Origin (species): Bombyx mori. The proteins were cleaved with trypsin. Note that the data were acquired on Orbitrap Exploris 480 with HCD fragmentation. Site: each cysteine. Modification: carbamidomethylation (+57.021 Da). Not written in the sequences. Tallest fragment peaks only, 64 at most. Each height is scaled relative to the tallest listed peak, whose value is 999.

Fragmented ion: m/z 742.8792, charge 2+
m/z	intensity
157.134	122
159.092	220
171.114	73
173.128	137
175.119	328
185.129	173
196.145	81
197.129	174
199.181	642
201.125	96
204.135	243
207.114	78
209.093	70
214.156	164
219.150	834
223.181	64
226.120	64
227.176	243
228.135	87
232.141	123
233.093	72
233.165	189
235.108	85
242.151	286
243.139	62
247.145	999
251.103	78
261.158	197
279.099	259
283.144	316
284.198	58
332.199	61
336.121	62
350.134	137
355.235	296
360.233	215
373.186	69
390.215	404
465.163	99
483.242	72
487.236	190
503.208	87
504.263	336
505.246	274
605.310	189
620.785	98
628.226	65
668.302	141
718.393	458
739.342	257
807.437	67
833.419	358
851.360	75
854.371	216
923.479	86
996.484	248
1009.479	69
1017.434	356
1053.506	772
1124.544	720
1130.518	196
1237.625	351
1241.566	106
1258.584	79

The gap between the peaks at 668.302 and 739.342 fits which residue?
The difference is 71.040, which corresponds to alanine (A), residue mass 71.037.

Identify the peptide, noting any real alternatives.
LIQLYDAYDWGK
Posterior probability: 0.99

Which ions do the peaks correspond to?
204.135 is y2; 390.215 is y3; 505.246 is y4; 668.302 is y5; 739.342 is y6; 854.371 is y7; 1017.434 is y8; 1130.518 is y9; 1258.584 is y10; 227.176 is b2; 355.235 is b3; 373.186 is y3-NH3; 487.236 is y4-H2O; 620.785 is y10-H2O++; 199.181 is a2; 350.134 is internal-YDA; 465.163 is internal-DAYD; 159.092 is imm(W)
Probably mixed in: VFLAGYDLTPTMR [z=2] - 175.119 is y1; 247.145 is b2; 360.233 is b3; 504.263 is y4; 605.310 is y5; 718.393 is y6; 833.419 is y7; 996.484 is y8; 1053.506 is y9; 1124.544 is y10; 1237.625 is y11